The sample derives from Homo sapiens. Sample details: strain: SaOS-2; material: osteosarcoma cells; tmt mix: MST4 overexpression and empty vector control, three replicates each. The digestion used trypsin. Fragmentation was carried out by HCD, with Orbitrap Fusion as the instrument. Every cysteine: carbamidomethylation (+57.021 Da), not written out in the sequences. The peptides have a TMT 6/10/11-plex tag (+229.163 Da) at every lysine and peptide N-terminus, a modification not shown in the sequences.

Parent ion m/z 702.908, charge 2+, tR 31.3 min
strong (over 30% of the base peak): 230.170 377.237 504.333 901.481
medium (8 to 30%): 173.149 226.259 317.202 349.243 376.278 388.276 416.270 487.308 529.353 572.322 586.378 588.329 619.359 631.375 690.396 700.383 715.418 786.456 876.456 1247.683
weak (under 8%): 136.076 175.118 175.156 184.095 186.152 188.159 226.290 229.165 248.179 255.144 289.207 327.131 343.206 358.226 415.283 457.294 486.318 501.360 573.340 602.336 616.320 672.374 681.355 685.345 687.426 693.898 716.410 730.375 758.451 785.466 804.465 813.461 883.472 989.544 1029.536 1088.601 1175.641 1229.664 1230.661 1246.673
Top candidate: SVLGEADQK, probability 0.99
Theoretical neutral mass: 1403.8026 Da
Intensity explained: 61%
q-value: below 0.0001
From protein: Alanine--tRNA ligase, cytoplasmic (AARS1, P49588)
Protein's organism: Homo sapiens
Measured neutral mass: 1403.801 Da
Residues the ladder does not order: none
Ions assigned: whole tag 230.170, a1 289.207, b1 317.202, y1 376.278, a2 388.276, b2 416.270, y2-NH3 487.308, a3 501.360, y2 504.333, b3 529.353, b4 586.378, y3-NH3 602.336, y3 619.359, a5 687.426, y4 690.396, prec-H2O²⁺ 693.898, b5 715.418, b6 786.456, y6 876.456, b7-H2O 883.472, b7 901.481, y7 989.544, b8 1029.536